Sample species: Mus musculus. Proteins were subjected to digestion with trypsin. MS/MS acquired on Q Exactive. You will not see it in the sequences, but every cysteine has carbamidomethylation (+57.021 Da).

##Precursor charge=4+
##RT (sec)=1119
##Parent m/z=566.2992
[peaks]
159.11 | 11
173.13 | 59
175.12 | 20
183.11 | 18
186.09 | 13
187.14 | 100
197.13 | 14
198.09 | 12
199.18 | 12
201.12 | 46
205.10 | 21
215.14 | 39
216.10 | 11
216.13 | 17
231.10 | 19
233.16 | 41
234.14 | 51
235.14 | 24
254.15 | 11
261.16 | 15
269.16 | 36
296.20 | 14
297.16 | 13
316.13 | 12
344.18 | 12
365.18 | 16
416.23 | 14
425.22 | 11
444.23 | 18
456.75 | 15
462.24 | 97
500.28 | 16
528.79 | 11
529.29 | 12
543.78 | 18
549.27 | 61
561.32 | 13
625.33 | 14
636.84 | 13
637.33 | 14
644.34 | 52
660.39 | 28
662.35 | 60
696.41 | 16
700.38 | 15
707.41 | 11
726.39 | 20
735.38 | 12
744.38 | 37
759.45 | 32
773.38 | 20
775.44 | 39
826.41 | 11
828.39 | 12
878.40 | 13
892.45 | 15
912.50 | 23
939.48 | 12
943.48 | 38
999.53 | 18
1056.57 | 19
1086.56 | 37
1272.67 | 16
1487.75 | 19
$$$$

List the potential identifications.
VTIFGVSAGGTSVSSHILSPMSK - near certain

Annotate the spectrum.
internal-TI-CO = 187.14 | y4 = 462.24 | y5 = 549.27 | y6 = 662.35 | a2 = 173.13 | y2 = 234.14 | b2 = 201.12 | internal-IF-CO = 233.16 | b8 = 775.44 | internal-TI = 215.14 | y10 = 1086.56 | b16++ = 744.38 | y8 = 912.50 | internal-FG = 205.10 | b16 = 1487.75 | b2-H2O = 183.11 | y4-H2O = 444.23 | y10++ = 543.78 | y9 = 999.53 | y2-H2O = 216.13 | y3 = 365.18 | y12 = 1272.67 | b5-H2O = 500.28 | y8++ = 456.75 | internal-IF = 261.16 | y19-H2O++ = 892.45 | y12++ isotope = 637.33 | b3-H2O = 296.20 | internal-TI-H2O = 197.13 | y12++ = 636.84 | internal-AGG = 186.09 | internal-SPM = 316.13 | internal-SAG-H2O = 198.09 | internal-SAG = 216.10